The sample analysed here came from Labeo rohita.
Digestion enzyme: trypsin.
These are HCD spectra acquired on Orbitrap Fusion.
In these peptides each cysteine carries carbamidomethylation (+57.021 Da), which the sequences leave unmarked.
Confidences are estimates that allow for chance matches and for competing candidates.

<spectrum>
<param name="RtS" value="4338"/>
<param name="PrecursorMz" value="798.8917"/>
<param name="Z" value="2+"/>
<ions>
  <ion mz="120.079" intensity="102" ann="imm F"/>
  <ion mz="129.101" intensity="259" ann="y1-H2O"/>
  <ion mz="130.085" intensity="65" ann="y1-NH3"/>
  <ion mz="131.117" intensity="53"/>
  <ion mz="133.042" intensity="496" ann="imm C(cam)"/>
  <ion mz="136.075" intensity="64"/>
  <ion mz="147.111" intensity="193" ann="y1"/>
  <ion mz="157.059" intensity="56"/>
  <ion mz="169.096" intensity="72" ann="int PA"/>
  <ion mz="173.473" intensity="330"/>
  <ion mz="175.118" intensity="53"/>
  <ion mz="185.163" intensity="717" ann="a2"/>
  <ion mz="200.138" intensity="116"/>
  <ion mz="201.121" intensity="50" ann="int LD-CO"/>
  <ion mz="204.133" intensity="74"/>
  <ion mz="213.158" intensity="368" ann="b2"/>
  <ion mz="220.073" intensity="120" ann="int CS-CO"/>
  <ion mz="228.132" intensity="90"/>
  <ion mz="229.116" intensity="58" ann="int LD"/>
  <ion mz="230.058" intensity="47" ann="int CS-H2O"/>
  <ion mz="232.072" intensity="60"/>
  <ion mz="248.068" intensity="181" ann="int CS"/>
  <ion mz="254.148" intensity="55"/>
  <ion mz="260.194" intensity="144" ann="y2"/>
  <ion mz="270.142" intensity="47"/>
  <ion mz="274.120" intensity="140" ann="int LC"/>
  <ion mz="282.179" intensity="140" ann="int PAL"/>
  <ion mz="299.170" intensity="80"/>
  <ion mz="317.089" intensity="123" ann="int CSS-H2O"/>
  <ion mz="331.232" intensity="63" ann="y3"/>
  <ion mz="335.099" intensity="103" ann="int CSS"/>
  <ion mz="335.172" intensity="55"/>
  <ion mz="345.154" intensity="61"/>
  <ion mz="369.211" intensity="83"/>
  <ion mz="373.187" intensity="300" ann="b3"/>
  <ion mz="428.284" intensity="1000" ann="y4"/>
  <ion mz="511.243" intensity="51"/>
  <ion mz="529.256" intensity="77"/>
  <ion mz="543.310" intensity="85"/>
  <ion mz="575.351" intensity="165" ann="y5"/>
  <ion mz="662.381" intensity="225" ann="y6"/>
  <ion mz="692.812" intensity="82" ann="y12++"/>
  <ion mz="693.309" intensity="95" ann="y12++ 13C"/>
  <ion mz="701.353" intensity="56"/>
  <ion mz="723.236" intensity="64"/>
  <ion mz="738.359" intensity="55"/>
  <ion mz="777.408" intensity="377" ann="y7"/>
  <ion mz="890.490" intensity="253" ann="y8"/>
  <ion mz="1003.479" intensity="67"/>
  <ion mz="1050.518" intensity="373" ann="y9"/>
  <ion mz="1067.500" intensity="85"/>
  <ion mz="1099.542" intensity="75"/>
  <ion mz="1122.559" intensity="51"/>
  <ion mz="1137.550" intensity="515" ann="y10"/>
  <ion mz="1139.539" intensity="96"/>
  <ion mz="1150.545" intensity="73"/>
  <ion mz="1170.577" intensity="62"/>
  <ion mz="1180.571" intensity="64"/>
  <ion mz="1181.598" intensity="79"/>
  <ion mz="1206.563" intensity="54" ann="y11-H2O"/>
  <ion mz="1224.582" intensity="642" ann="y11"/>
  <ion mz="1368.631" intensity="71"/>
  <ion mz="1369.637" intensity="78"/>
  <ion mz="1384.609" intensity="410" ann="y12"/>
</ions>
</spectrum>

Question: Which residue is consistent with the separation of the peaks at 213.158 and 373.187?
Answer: They sit 160.029 apart, and that matches cysteine (C) with carbamidomethylation (residue mass 160.031).

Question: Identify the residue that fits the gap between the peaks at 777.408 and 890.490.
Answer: Gap 113.082: leucine or isoleucine (L/I), residue mass 113.084.

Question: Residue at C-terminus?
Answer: K, lysine.

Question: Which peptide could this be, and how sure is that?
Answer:
#1 VLCSSCLDSFPALK | confident